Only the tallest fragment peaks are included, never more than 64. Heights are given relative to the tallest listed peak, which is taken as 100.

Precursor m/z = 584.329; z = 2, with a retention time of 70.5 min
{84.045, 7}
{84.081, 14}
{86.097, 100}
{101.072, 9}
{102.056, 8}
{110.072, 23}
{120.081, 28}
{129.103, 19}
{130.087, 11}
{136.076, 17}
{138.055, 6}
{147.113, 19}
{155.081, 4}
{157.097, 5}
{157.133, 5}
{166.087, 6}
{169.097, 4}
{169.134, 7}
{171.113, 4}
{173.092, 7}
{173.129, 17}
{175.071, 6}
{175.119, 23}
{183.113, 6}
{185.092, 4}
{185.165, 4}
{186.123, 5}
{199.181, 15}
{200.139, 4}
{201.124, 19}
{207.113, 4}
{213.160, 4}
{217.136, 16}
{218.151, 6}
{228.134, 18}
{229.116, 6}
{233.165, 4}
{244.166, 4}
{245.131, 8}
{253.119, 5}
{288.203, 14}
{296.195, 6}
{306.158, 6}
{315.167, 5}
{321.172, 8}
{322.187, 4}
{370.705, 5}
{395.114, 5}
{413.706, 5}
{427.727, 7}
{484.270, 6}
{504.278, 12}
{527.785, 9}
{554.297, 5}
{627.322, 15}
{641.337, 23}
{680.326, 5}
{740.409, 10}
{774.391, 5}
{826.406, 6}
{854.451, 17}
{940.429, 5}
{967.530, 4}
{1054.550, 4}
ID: LSINVHSELR [0.99]
Mods: none
Elemental formula: C50H86N16O16
Matched intensity: 52%
Precursor neutral mass: 1166.643 Da
Order taken from the database: S7-E8
Peaks accounted for: 84.045: Imm-E-H2O | 86.097: Imm-L/I | 102.056: Imm-E | 110.072: Imm-H | 173.129: a2 | 175.119: y1 | 183.113: b2-H2O | 200.139: IN-CO internal | 201.124: b2 | 228.134: IN internal | 288.203: y2 | 296.195: b3-H2O | 315.167: SIN internal | 321.172: y5^2+ | 370.705: y6^2+ | 427.727: y7^2+ | 484.270: y8^2+ | 504.278: y4 | 527.785: y9^2+ | 641.337: y5 | 740.409: y6 | 854.451: y7 | 967.530: y8

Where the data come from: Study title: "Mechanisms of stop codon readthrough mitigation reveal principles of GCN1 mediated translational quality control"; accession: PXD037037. The study covers Caenorhabditis elegans and Homo sapiens. The proteins had been digested by trypsin. The measurements used Q Exactive HF as the mass spectrometer and HCD for fragmentation.